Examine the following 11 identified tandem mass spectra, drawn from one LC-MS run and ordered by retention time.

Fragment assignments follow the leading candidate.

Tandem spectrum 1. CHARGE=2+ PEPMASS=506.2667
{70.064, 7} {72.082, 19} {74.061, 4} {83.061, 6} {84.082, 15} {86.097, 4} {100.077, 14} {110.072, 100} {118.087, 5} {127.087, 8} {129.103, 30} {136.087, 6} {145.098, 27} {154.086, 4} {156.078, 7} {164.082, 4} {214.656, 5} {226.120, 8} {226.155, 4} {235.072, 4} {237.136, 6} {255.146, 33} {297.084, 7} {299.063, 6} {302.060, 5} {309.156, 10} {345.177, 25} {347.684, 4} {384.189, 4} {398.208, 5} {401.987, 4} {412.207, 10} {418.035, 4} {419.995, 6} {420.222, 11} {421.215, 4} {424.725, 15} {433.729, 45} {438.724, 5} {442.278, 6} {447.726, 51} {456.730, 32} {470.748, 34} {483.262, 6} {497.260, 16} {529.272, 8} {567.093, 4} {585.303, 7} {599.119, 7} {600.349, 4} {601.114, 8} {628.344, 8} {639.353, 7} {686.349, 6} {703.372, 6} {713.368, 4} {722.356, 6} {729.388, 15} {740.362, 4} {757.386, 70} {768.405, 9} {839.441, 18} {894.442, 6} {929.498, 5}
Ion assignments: y1 at 118.087 | y2 at 255.146 | y3 at 384.189 | y4 at 483.262 | y5 at 639.353 | y6 at 768.405 | y7 at 839.441 | y7^2 at 420.222 | y8^2 at 470.748 | b5 at 529.272 | b6 at 628.344 | b7 at 757.386 | b8 at 894.442 | b8^2 at 447.726 | y1-18 at 100.077 | y2-18 at 237.136 | b3-18 at 226.120 | b7-17 at 740.362 | b8-18^2 at 438.724 | a2 at 145.098 | a6 at 600.349 | a7 at 729.388 | precursor-18^2 at 497.260 | imm. V at 72.082 | imm. T at 74.061 | imm. H at 110.072
What it could be:
1. ATAERVEHV - 0.99
Molecular formula: C42H70N14O15; Matched intensity: 59%; Bonds covered: 8 of 8; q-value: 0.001

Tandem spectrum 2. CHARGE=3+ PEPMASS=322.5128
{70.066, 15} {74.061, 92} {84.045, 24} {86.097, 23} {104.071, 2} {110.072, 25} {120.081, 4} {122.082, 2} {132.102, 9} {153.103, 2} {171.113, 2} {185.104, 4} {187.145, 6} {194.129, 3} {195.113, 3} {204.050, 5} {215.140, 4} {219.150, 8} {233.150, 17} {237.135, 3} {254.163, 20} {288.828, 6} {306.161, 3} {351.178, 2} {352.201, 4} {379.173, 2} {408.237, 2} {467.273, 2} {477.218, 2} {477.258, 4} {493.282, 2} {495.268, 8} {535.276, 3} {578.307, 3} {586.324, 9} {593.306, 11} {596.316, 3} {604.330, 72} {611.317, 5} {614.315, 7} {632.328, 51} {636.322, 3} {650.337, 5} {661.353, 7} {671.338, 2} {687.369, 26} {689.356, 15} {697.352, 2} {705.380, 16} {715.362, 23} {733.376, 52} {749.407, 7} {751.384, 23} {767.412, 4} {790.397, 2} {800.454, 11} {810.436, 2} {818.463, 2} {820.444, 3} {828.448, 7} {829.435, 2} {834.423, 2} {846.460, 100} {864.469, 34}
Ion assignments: y1 at 132.102 | y2 at 233.150 | y6 at 611.317 | y6^2 at 306.161 | y7 at 767.412 | y8 at 864.469 | y8^3 at 288.828 | b6 at 596.316 | b7 at 733.376 | b8 at 834.423 | y2-18 at 215.140 | y3-18 at 352.201 | y6-18 at 593.306 | y7-18 at 749.407 | y8-18 at 846.460 | b6-18 at 578.307 | b7-18 at 715.362 | a1 at 74.061 | a2 at 171.113 | a7 at 705.380 | internal PR at 254.163 | internal PGSH at 379.173 | internal PRPG at 408.237 | internal PRPGS at 495.268 | internal PRPGSH at 632.328 | imm. P at 70.066 | imm. L/I at 86.097 | imm. H at 110.072
What it could be:
1. TPRPGSHTI - 0.99
Molecular formula: C41H68N14O13; Matched intensity: 66%; Bonds covered: 6 of 8; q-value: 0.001

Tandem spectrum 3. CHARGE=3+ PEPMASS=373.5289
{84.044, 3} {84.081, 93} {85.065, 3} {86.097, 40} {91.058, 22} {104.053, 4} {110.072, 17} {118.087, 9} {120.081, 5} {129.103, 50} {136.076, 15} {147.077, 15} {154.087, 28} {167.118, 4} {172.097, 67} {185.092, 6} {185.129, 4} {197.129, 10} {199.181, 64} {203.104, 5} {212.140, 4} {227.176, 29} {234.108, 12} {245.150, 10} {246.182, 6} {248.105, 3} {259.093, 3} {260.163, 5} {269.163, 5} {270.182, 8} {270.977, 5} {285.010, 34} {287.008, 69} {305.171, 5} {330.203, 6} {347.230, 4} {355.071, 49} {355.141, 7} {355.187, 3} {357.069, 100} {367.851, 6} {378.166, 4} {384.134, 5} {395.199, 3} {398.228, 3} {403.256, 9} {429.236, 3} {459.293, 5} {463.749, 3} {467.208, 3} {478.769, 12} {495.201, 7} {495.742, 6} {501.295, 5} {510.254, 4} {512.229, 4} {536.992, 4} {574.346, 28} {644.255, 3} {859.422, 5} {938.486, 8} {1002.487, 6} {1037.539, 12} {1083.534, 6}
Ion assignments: y1 at 118.087 | y2 at 246.182 | y3 at 347.230 | y8^2 at 495.742 | b4 at 512.229 | y3-17 at 330.203 | b4-17 at 495.201 | b4-17^2 at 248.105 | b6-17^2 at 378.166 | precursor-17^3 at 367.851 | imm. K-17 at 84.081 | imm. L/I at 86.097 | imm. M at 104.053 | imm. H at 110.072
What it could be:
1. KMDHLM[Oxidation]TKV - 0.90
Molecular formula: C47H83N13O14S2; Matched intensity: 21%; Bonds covered: 5 of 8; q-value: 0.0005

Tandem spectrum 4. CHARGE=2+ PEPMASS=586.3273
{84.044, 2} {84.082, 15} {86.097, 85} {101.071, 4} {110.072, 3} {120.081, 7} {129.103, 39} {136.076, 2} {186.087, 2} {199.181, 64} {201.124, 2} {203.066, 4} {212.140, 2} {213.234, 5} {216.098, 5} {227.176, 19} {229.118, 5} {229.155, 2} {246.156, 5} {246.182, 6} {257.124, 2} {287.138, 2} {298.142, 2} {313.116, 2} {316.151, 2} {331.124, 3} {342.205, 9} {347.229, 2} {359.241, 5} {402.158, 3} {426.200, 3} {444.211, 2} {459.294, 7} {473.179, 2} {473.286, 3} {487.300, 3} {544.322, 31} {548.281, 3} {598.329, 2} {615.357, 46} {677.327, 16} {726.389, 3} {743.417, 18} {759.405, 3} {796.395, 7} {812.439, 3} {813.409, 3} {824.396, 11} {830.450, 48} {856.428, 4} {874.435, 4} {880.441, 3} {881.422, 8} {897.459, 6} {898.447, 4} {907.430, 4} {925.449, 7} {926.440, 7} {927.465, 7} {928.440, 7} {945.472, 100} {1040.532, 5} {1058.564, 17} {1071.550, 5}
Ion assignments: y2 at 246.156 | y3 at 359.241 | y4 at 487.300 | y5 at 544.322 | y6 at 615.357 | y7 at 743.417 | y8 at 830.450 | y9 at 945.472 | y10 at 1058.564 | b2 at 227.176 | b3 at 342.205 | b8 at 813.409 | y6-17 at 598.329 | y7-17 at 726.389 | y8-18 at 812.439 | y9-18 at 927.465 | y9-17 at 928.440 | b8-17 at 796.395 | a2 at 199.181 | internal GQ at 186.087 | internal LD-28 at 201.124 | internal DS at 203.066 | internal SQ at 216.098 | internal LD at 229.118 | internal QAG at 257.124 | internal SQA at 287.138 | internal LDS-18 at 298.142 | internal DSQ-18 at 313.116 | internal LDS at 316.151 | internal DSQ at 331.124 | internal LDSQ at 444.211 | imm. Q-17 at 84.044 | imm. L/I at 86.097 | imm. Q at 101.071
What it could be:
1. ILDSQAGQIRA - 0.99
Molecular formula: C49H86N16O17; Matched intensity: 73%; Bonds covered: 9 of 10; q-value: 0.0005

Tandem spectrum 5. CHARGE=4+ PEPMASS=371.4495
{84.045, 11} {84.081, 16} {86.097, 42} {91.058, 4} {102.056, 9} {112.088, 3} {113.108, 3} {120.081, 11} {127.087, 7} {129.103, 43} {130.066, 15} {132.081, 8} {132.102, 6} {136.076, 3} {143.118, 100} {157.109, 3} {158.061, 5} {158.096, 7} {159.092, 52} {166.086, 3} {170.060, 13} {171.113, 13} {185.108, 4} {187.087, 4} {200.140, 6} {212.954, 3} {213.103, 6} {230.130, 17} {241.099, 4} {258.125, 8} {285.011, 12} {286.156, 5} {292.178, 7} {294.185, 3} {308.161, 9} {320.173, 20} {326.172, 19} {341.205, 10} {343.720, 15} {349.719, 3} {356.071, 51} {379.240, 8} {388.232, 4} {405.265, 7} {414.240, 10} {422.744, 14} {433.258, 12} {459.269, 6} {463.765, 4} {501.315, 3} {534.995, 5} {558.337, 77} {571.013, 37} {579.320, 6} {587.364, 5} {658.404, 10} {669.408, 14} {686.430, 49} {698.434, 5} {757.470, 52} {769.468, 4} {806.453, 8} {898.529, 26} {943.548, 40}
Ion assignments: y1 at 166.086 | y2 at 294.185 | y4 at 579.320 | y7 at 806.453 | b2 at 320.173 | b3 at 433.258 | a2 at 292.178 | a3 at 405.265 | imm. E-18 at 84.045 | imm. K-17 at 84.081 | imm. L/I at 86.097 | imm. E at 102.056 | imm. R-17 at 112.088 | imm. F at 120.081 | imm. Y at 136.076
What it could be:
1. RYLEDGGLERKF - 0.90
Molecular formula: C66H103N19O20; Matched intensity: 16%; Bonds covered: 6 of 11; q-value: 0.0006

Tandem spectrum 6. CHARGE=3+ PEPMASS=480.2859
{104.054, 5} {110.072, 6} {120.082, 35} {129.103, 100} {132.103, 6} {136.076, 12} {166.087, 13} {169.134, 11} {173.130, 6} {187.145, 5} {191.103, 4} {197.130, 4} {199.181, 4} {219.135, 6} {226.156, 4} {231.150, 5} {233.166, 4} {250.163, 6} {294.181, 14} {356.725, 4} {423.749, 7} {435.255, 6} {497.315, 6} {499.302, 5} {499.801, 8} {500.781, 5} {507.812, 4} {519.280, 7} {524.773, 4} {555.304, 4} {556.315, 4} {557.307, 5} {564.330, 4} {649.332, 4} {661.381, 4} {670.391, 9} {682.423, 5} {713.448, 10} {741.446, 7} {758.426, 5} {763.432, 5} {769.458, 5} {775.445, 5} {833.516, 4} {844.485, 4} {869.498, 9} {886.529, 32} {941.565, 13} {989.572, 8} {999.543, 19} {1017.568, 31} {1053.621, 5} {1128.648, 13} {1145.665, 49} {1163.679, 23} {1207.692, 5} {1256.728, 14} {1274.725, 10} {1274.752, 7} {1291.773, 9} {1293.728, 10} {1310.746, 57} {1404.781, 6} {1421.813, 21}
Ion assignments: y1 at 166.087 | y2 at 294.181 | y10 at 1163.679 | y11 at 1310.746 | b8 at 886.529 | b9^2 at 507.812 | b10 at 1145.665 | y11-17 at 1293.728 | b8-17 at 869.498 | b8-17^2 at 435.255 | b9-17^2 at 499.302 | b10-17 at 1128.648 | b10-18^2 at 564.330 | b11-17 at 1256.728 | imm. M at 104.054 | imm. F at 120.082
What it could be:
1. KFLRGLGNKMKF - 0.99
Molecular formula: C67H111N19O14S; Matched intensity: 40%; Bonds covered: 6 of 11; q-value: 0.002

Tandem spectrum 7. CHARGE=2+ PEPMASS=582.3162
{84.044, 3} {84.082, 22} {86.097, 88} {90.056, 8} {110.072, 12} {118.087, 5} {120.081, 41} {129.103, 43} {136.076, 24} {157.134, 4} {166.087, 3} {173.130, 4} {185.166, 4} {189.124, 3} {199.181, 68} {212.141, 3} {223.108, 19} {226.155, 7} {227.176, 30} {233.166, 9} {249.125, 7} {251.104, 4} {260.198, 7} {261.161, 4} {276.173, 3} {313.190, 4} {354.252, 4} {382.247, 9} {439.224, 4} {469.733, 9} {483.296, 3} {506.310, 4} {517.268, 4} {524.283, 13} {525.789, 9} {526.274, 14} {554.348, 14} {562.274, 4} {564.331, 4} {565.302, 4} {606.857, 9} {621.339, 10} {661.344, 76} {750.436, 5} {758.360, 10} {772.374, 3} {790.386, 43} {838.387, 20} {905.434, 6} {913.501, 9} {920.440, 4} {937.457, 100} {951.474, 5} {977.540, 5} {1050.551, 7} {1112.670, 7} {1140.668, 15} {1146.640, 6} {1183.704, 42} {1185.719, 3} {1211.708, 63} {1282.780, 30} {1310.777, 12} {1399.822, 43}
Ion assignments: y1 at 118.087 | y4 at 524.283 | y5 at 661.344 | y6 at 790.386 | y7 at 937.457 | y8 at 1050.551 | b2 at 227.176 | y6-18 at 772.374 | a2 at 199.181 | internal YS-28 at 223.108 | internal LF-28 at 233.166 | internal YS at 251.104 | internal LF at 261.161 | imm. E-18 at 84.044 | imm. L/I at 86.097 | imm. H at 110.072 | imm. F at 120.081 | imm. Y at 136.076
What it could be:
1. LLFEHRYSV - 0.99
Molecular formula: C55H82N14O14; Matched intensity: 51%; Bonds covered: 6 of 8; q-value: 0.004

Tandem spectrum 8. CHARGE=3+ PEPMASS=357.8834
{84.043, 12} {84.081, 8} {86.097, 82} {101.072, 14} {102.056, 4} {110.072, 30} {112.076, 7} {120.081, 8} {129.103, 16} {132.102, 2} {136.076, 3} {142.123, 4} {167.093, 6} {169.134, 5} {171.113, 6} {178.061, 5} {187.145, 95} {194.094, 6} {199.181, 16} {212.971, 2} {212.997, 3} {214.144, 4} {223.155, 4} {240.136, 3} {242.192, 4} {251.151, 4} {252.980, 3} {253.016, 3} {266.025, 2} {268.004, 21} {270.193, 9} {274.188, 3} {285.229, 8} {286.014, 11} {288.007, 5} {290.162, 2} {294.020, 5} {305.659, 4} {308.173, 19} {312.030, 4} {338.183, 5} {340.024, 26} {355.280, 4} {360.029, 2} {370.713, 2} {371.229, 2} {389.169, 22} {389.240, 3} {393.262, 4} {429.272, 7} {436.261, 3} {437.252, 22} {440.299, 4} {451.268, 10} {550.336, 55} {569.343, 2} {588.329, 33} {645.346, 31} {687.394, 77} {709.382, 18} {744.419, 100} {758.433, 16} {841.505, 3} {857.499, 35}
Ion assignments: y2 at 274.188 | y3 at 437.252 | y4 at 550.336 | y5 at 687.394 | y6 at 744.419 | y7 at 857.499 | a2 at 187.145 | internal IG at 171.113 | internal HL-28 at 223.155 | internal HL at 251.151 | internal IGH at 308.173 | imm. L/I at 86.097 | imm. H at 110.072 | imm. Y at 136.076
What it could be:
1. TLIGHLYRV - 0.99
Molecular formula: C50H82N14O12; Matched intensity: 57%; Bonds covered: 6 of 8; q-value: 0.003

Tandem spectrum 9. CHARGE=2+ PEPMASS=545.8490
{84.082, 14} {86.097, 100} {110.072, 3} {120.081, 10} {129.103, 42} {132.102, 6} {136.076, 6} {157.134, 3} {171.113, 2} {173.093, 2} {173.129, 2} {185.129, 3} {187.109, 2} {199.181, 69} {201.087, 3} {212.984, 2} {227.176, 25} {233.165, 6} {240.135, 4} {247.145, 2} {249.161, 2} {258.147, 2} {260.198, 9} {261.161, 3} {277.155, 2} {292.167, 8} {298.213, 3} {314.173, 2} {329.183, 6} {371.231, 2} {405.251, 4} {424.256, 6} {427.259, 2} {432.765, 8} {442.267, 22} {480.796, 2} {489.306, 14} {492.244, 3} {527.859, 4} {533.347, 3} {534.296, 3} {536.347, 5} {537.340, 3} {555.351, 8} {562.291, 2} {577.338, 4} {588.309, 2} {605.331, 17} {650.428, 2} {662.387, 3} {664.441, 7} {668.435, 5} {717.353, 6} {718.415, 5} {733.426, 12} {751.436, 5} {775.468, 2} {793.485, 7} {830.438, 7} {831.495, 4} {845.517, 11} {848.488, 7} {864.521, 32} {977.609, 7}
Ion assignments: y1 at 132.102 | y2 at 260.198 | y4 at 536.347 | y5 at 664.441 | y6 at 793.485 | y7 at 864.521 | y7^2 at 432.765 | y8 at 977.609 | y8^2 at 489.306 | b2 at 227.176 | b3 at 298.213 | b4 at 427.259 | b5 at 555.351 | b6 at 668.435 | b7 at 831.495 | y3-18 at 405.251 | y6-18 at 775.468 | y8-17^2 at 480.796 | b6-18 at 650.428 | a2 at 199.181 | precursor-17^2 at 537.340 | internal LA-28 at 157.134 | internal AE-28 at 173.093 | internal LA at 185.129 | internal AE at 201.087 | internal EK-18 at 240.135 | internal IY-28 at 249.161 | internal EK at 258.147 | internal IY at 277.155 | internal YK at 292.167 | internal LAE at 314.173 | internal AEK at 329.183 | internal EKI at 371.231 | internal LAEK at 442.267 | internal KIYK at 533.347 | internal EKIY at 534.296 | imm. K-17 at 84.082 | imm. L/I at 86.097 | imm. Y at 136.076
What it could be:
1. LLAEKIYKI - 0.99
Molecular formula: C53H91N11O13; Matched intensity: 71%; Bonds covered: 8 of 8; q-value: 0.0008

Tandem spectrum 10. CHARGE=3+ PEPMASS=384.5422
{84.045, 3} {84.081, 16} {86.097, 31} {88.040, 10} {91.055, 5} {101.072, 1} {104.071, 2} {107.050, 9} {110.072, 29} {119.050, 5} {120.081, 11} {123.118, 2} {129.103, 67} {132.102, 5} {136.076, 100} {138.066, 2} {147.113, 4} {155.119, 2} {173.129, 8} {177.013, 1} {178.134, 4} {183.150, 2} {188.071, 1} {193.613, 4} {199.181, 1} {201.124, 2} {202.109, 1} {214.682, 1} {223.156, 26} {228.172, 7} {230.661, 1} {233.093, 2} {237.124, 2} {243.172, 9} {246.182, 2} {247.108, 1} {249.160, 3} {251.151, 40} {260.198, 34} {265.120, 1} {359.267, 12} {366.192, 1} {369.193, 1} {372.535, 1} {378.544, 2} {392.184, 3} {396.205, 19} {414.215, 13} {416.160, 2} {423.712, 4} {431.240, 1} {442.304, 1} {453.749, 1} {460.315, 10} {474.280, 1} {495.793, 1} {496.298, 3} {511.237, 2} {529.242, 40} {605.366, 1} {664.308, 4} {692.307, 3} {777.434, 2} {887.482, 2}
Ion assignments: y1 at 132.102 | y2 at 260.198 | y3 at 359.267 | y4 at 460.315 | y4^2 at 230.661 | b2 at 251.151 | b3 at 414.215 | b4 at 529.242 | b5 at 692.307 | y2-17 at 243.172 | y4-18 at 442.304 | y5-18 at 605.366 | b3-18 at 396.205 | b4-18 at 511.237 | a2 at 223.156 | a5 at 664.308 | internal TV-28 at 173.129 | internal TV at 201.124 | internal VK at 228.172 | internal YT-28 at 237.124 | internal YT-18 at 247.108 | internal YT at 265.120 | internal LYD at 392.184 | imm. K-17 at 84.081 | imm. L/I at 86.097 | imm. D at 88.040 | imm. H at 110.072 | imm. Y at 136.076
What it could be:
1. HLYDYTVKL - 0.99
Molecular formula: C55H82N12O15; Matched intensity: 73%; Bonds covered: 7 of 8; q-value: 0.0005

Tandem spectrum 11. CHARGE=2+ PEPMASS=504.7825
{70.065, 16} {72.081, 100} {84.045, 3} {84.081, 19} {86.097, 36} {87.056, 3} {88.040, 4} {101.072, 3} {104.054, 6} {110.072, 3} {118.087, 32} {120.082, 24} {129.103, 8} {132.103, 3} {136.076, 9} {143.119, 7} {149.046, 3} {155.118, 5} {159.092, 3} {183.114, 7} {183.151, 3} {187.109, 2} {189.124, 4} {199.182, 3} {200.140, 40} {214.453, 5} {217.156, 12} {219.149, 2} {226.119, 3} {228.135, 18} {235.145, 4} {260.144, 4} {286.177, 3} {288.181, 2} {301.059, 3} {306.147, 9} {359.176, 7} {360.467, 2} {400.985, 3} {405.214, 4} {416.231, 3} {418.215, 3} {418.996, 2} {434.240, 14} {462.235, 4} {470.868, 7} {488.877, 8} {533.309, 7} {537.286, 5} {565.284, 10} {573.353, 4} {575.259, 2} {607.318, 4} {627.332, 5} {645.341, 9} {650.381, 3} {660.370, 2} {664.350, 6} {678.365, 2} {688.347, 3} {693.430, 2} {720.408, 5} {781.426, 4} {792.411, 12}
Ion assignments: y1 at 118.087 | y2 at 217.156 | y7 at 781.426 | b2 at 228.135 | b3 at 359.176 | b6 at 645.341 | b7 at 792.411 | b6-18 at 627.332 | a1 at 87.056 | a2 at 200.140 | internal MK at 260.144 | internal SAF at 306.147 | internal SAFV at 405.214 | internal MKSA at 418.215 | internal KSAF at 434.240 | imm. V at 72.081 | imm. K-17 at 84.081 | imm. L/I at 86.097 | imm. M at 104.054 | imm. F at 120.082
What it could be:
1. NLMKSAFVV - 0.95
Molecular formula: C46H77N11O12S; Matched intensity: 65%; Bonds covered: 5 of 8; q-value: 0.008

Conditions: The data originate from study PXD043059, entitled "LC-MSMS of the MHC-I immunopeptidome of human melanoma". Taxonomy: Homo sapiens. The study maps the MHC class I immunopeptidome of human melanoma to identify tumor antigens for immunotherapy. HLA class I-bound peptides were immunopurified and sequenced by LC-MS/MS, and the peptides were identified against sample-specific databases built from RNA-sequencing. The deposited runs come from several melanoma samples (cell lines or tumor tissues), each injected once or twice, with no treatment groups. Sample details: extract: MHC class I immunoprecipitated peptides. Protease digestion: not performed. Note that the instrument was orbitrap.